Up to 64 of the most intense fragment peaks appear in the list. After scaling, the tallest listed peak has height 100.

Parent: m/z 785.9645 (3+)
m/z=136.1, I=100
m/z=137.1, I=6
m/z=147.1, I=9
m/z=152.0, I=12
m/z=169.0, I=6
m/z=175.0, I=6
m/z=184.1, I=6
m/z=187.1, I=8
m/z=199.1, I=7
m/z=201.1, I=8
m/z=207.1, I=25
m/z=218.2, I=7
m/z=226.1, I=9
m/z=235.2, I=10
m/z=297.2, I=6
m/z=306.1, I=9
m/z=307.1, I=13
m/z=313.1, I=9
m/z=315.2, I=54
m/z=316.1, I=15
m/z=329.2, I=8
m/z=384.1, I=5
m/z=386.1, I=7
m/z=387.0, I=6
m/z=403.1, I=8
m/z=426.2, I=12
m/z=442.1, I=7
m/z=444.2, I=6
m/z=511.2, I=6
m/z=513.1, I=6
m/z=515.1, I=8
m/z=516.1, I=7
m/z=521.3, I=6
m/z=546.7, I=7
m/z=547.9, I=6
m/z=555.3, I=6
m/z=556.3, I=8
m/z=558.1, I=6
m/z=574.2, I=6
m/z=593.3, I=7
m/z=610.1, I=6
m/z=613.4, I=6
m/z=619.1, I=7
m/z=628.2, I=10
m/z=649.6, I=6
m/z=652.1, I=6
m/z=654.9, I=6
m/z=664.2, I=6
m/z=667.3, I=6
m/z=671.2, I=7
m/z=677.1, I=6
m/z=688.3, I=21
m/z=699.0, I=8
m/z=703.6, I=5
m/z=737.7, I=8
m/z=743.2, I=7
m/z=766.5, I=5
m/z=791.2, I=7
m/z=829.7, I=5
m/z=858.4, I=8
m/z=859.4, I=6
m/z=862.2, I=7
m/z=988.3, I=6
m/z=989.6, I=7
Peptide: YAGS(ph)GEEDALS(ph)EEDDLAEPAK
Confidence in the match: confident
Alternatives: n/a
Calculated mass: 2354.8716 Da
Bonds covered: 9 of 20
Source protein: Terminal uridylyltransferase 7 (Tut7, Q5BLK4)
Position in protein: 881-901
Organism: Mus musculus
Measured neutral mass: 2354.872 Da
Ion assignments:
m/z=136.1, I=100 (imm(Y))
m/z=137.1, I=6 (unknown)
m/z=147.1, I=9 (y_1+)
m/z=152.0, I=12 (unknown)
m/z=169.0, I=6 (unknown)
m/z=175.0, I=6 (unknown)
m/z=184.1, I=6 (unknown)
m/z=187.1, I=8 (unknown)
m/z=199.1, I=7 (unknown)
m/z=201.1, I=8 (y_2-NH3+)
m/z=207.1, I=25 (a_2+)
m/z=218.2, I=7 (y_2+)
m/z=226.1, I=9 (unknown)
m/z=235.2, I=10 (b_2+)
m/z=297.2, I=6 (y_3-H2O+)
m/z=306.1, I=9 (unknown)
m/z=307.1, I=13 (unknown)
m/z=313.1, I=9 (unknown)
m/z=315.2, I=54 (y_3+)
m/z=316.1, I=15 (unknown)
m/z=329.2, I=8 (unknown)
m/z=384.1, I=5 (unknown)
m/z=386.1, I=7 (unknown)
m/z=387.0, I=6 (unknown)
m/z=403.1, I=8 (unknown)
m/z=426.2, I=12 (y_4-H2O+)
m/z=442.1, I=7 (unknown)
m/z=444.2, I=6 (y_4+)
m/z=511.2, I=6 (unknown)
m/z=513.1, I=6 (unknown)
m/z=515.1, I=8 (y_5+)
m/z=516.1, I=7 (unknown)
m/z=521.3, I=6 (unknown)
m/z=546.7, I=7 (unknown)
m/z=547.9, I=6 (unknown)
m/z=555.3, I=6 (unknown)
m/z=556.3, I=8 (unknown)
m/z=558.1, I=6 (unknown)
m/z=574.2, I=6 (unknown)
m/z=593.3, I=7 (y_11-H3PO4++)
m/z=610.1, I=6 (unknown)
m/z=613.4, I=6 (unknown)
m/z=619.1, I=7 (unknown)
m/z=628.2, I=10 (y_6+)
m/z=649.6, I=6 (unknown)
m/z=652.1, I=6 (unknown)
m/z=654.9, I=6 (unknown)
m/z=664.2, I=6 (unknown)
m/z=667.3, I=6 (unknown)
m/z=671.2, I=7 (unknown)
m/z=677.1, I=6 (unknown)
m/z=688.3, I=21 (unknown)
m/z=699.0, I=8 (y_12++)
m/z=703.6, I=5 (unknown)
m/z=737.7, I=8 (unknown)
m/z=743.2, I=7 (unknown)
m/z=766.5, I=5 (unknown)
m/z=791.2, I=7 (b_8-H3PO4+)
m/z=829.7, I=5 (unknown)
m/z=858.4, I=8 (y_8+)
m/z=859.4, I=6 (unknown)
m/z=862.2, I=7 (b_9-H3PO4+)
m/z=988.3, I=6 (unknown)
m/z=989.6, I=7 (unknown)

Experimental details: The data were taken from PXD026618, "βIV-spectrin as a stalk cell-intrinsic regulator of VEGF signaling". Source species: Mus musculus. Sample details: material: endothelial cells; extract: phosphopeptide enrichment, TiO2. Instrument of acquisition: Orbitrap Fusion Lumos. Fragments were measured at unit resolution, so match them within 0.5 m/z.